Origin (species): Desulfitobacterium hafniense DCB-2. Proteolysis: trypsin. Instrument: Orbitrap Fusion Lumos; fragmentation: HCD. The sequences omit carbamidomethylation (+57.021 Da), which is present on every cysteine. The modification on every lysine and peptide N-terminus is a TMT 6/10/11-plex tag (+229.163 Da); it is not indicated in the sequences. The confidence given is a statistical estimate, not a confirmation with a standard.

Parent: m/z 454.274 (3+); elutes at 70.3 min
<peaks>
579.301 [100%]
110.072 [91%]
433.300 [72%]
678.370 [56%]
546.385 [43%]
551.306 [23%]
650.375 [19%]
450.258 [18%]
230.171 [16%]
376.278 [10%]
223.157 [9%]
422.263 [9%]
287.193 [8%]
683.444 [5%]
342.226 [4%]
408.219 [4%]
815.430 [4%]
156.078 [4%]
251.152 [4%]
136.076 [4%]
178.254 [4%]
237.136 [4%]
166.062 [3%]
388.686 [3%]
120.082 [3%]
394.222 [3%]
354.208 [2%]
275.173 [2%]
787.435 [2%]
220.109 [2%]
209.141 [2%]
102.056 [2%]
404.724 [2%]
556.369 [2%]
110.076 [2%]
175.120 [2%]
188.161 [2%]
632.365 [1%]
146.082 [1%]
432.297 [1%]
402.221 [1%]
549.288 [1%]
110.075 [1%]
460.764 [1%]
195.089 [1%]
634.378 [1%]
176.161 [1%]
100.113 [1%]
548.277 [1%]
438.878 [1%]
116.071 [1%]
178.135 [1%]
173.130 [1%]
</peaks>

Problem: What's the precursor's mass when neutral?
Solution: Evaluating 3 × (m/z − 1.00728) gives 1359.800 Da.

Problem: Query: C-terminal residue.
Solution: It is lysine (K).

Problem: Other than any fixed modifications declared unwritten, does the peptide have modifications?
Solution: No, none.

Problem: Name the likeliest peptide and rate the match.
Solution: GYEVHIGK
Est. probability: 0.99

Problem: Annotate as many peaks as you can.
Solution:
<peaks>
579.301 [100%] b3
110.072 [91%] Imm-H
433.300 [72%] y2
678.370 [56%] b4
546.385 [43%] y3
551.306 [23%] a3
650.375 [19%] a4
450.258 [18%] b2
230.171 [16%] cleaved tag
376.278 [10%] y1
223.157 [9%] int(HI-28)
422.263 [9%] a2
287.193 [8%] b1
683.444 [5%] y4
342.226 [4%] y4^2+
408.219 [4%] b5^2+
815.430 [4%] b5
156.078 [4%] ?
251.152 [4%] int(HI)
136.076 [4%] Imm-Y
178.254 [4%] ?
237.136 [4%] int(VH)
166.062 [3%] ?
388.686 [3%] ?
120.082 [3%] ?
394.222 [3%] ?
354.208 [2%] ?
275.173 [2%] ?
787.435 [2%] a5
220.109 [2%] ?
209.141 [2%] int(VH-28)
102.056 [2%] Imm-E
404.724 [2%] ?
556.369 [2%] ?
110.076 [2%] ?
175.120 [2%] ?
188.161 [2%] ?
632.365 [1%] ?
146.082 [1%] ?
432.297 [1%] ?
402.221 [1%] ?
549.288 [1%] ?
110.075 [1%] ?
460.764 [1%] ?
195.089 [1%] ?
634.378 [1%] ?
176.161 [1%] ?
100.113 [1%] ?
548.277 [1%] ?
438.878 [1%] ?
116.071 [1%] ?
178.135 [1%] ?
173.130 [1%] ?
</peaks>